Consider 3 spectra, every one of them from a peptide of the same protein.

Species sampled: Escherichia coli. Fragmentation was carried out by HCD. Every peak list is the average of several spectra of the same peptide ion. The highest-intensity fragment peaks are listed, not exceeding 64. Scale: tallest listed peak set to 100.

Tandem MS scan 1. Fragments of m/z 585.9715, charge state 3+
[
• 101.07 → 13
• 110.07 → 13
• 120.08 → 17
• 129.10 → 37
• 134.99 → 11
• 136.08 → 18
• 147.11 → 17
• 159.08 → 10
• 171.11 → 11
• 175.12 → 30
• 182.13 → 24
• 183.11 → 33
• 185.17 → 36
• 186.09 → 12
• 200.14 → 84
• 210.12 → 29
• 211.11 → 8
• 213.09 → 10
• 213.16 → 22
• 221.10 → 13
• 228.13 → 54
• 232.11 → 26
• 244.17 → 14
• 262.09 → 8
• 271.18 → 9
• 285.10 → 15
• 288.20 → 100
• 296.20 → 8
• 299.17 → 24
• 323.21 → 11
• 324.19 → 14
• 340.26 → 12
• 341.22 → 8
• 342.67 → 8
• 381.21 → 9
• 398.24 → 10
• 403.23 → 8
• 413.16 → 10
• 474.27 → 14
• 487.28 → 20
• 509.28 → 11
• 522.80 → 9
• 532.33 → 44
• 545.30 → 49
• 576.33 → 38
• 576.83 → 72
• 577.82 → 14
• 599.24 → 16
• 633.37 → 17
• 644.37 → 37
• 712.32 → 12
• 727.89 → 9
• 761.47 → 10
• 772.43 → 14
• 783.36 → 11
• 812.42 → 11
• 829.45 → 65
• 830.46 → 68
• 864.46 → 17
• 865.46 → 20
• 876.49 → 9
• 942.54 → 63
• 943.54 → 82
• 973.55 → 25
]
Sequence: M[Oxidation]HQWIAPDKTPFLR (high, 99%)
Identified fragments: 101.07: Q immonium, 110.07: H immonium, 120.08: F immonium, 175.12: y(1), 221.10: b(2)-CH4SO, 271.18: y(2)-NH3, 285.10: b(2), 288.20: y(2), 413.16: b(3), 474.27: KTPF internal, 487.28: y(8)++, 522.80: y(9)++, 532.33: y(4), 599.24: b(4), 633.37: y(5), 712.32: b(5), 727.89: y(12)-NH3++, 761.47: y(6), 783.36: b(6), 876.49: y(7), 973.55: y(8)

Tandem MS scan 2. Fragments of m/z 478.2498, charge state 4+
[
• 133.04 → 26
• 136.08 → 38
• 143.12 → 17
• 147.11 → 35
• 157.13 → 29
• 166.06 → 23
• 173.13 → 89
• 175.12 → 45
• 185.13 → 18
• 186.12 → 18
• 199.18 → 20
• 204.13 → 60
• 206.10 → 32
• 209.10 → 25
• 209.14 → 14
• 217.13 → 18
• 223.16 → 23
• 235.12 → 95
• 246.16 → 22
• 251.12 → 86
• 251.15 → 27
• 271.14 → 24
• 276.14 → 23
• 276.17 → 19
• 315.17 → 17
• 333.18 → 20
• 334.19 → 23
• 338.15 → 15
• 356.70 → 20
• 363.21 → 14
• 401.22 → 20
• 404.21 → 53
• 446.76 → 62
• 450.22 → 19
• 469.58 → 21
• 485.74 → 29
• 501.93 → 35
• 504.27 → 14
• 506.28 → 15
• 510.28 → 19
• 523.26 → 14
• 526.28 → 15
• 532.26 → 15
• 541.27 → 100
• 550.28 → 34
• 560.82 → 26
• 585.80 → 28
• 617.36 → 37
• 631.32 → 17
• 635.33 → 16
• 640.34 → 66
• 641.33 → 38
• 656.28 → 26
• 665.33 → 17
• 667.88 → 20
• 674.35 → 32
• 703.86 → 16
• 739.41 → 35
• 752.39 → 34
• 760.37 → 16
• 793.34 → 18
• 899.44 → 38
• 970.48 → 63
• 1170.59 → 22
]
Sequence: MFKPHVTVAC[Carbamidomethyl]VVHAEGK (high, 99%)
Identified fragments: 133.04: C(cam) immonium, 147.11: y(1), 186.12: y(2)-H2O, 204.13: y(2), 209.10: HA internal, 235.12: PH internal, 251.12: a(2), 271.14: y(5)++, 276.17: FK internal, 315.17: y(3)-H2O, 333.18: y(3), 334.19: PHV internal, 338.15: HAE internal, 363.21: KPH internal, 404.21: y(4), 450.22: y(8)++, 469.58: y(13)+++, 485.74: y(9)++, 501.93: y(14)+++, 506.28: b(9)++, 510.28: FKPH internal, 523.26: y(5)-H2O, 541.27: y(5), 585.80: y(11)++, 635.33: y(12)++, 640.34: y(6), 703.86: y(13)++, 739.41: y(7), 752.39: y(14)++, 899.44: y(8), 970.48: y(9), 1170.59: y(11)

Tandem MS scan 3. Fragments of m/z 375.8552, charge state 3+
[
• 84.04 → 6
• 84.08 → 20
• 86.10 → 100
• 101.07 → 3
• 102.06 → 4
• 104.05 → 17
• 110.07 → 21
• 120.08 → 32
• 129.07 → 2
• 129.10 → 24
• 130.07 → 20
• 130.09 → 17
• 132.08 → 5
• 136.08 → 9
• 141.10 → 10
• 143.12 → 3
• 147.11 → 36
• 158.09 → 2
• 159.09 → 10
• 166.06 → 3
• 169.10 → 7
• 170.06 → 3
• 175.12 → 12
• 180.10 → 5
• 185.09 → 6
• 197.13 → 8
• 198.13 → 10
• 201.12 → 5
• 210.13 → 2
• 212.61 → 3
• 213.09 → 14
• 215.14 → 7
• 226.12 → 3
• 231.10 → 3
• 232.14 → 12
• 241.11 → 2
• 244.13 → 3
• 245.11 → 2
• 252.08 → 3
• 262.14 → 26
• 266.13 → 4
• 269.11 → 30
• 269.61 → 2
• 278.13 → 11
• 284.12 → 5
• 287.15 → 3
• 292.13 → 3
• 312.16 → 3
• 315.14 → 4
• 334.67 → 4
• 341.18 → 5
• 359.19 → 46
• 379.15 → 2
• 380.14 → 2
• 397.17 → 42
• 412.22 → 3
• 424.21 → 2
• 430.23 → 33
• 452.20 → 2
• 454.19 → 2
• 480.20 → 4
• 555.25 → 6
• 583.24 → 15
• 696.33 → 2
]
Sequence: MHQWIAPDK (high, 99%)
Identified fragments: 84.04: Q-NH3 immonium, 84.08: K-NH3 immonium, 86.10: L/I immonium, 101.07: Q immonium, 104.05: M immonium, 110.07: H immonium, 129.10: y(1)-H2O, 130.09: y(1)-NH3, 141.10: AP-CO internal, 147.11: y(1), 159.09: W immonium, 169.10: AP internal, 180.10: y(3)++, 185.09: PD-CO internal, 213.09: PD internal, 241.11: a(2), 244.13: y(2)-H2O, 245.11: y(2)-NH3, 262.14: y(2), 266.13: HQ internal, 269.11: b(2), 284.12: APD internal, 287.15: QW-CO internal, 292.13: b(4)++, 315.14: QW internal, 341.18: y(3)-H2O, 359.19: y(3), 379.15: b(3)-H2O, 380.14: b(3)-NH3, 397.17: b(3), 412.22: y(4)-H2O, 430.23: y(4), 452.20: HQW internal, 555.25: a(4), 583.24: b(4), 696.33: b(5)

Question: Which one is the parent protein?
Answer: Phosphatase NudJ (nudJ, P0AEI6).

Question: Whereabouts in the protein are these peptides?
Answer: MFKPHVTVACVVHAEGK (1-17), MHQWIAPDK (68-76), MHQWIAPDKTPFLR (68-81).

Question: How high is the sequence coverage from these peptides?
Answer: The protein has 153 residues and they cover 31 of them (20%).